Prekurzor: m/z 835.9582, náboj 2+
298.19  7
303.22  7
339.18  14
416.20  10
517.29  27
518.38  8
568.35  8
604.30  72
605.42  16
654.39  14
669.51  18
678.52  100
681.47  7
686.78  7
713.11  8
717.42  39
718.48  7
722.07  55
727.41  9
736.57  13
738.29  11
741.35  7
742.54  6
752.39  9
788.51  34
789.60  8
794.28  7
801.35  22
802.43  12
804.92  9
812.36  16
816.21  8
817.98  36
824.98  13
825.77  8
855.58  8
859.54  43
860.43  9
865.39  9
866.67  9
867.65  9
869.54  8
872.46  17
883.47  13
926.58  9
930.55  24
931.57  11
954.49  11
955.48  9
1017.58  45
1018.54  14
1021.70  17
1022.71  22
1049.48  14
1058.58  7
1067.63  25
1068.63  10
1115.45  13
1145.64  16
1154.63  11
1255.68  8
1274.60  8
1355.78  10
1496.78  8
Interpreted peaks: y2 +QR at 303.22, y3 +L at 416.20, y4 +T at 517.29, y5 +S at 604.30, y6 +L at 717.42, y7 +A at 788.51, y8 +A at 859.54, y9 +A at 930.55, y10 +S at 1017.58, y11 +Q at 1145.64, y13 +PL at 1355.78, y13^2+ at 678.52, y14^2+ +S at 722.07, b6 at 654.39, b7 +S at 741.35, b8 +A at 812.36, b9 +A at 883.47, b10 +A at 954.49, b11 +L at 1067.63, b12 +S at 1154.63, b13 +T at 1255.68, b15 +LQ at 1496.78, y13-H2O^2+ at 669.51, b3-H2O at 298.19, b8-H2O at 794.28, b9-H2O at 865.39, b11-H2O at 1049.48, a9 at 855.58, y4 isotope at 518.38, y5 isotope at 605.42, y6 isotope at 718.48, y7 isotope at 789.60, y8 isotope at 860.43, y9 isotope at 931.57, b10 isotope at 955.48, y10 isotope at 1018.54, b11 isotope at 1068.63
What it could be:
* DLSPLQSAAALSTLQR	0.99
Mods: none; Molecular formula: C71H123N21O25; Calculated mass: 1669.8999 Da; Bonds covered: 13 of 15; From protein: DUF4460 domain-containing protein (Tb09.160.1280, Q38FQ8); Location: 216-231; Protein's organism: Trypanosoma brucei; Measured neutral mass: 1669.902 Da

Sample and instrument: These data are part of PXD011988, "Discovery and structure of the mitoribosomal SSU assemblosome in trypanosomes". Species: Trypanosoma brucei brucei TREU927. Experimental condition: strain: TREU927; material: affinity-purified mitoribosomal small subunit assembly intermediate. Proteolysis: trypsin. Acquired on LTQ Orbitrap Elite. Fragments were measured at unit resolution, so match them within 0.5 m/z.